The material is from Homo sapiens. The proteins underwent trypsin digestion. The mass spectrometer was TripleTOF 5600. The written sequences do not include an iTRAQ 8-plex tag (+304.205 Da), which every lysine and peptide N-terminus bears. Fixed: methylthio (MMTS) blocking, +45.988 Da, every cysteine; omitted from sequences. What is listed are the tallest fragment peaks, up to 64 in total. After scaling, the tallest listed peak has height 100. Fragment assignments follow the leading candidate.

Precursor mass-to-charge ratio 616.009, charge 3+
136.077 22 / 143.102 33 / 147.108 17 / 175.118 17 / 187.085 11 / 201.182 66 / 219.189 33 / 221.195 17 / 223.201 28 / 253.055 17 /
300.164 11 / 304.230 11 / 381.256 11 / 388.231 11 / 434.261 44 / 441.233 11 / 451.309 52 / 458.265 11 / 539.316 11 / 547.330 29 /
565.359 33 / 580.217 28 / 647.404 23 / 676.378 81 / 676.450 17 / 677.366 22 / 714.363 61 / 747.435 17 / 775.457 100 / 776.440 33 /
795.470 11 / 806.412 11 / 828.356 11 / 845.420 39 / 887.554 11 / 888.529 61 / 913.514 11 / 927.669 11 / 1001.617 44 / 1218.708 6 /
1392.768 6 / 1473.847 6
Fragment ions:
775.457 → b4
676.378 → b3
714.363 → y3
888.529 → b5
434.261 → b1
1001.617 → b6
565.359 → y2
547.330 → b2
828.356 → y4-17
Top hit: ELEVLLMCNK, probability 99%
Mods: only the fixed ones
Molecular formula: C66[13C]14H140N18[15N]2O22S3
Monoisotopic mass: 1845.0024 Da
Explained intensity: 42%
Backbone bonds with an ion: 8 of 9
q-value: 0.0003
Protein's organism: Homo sapiens
Observed mass: 1845.005 Da
Order not fixed by the main ion series: N9-K10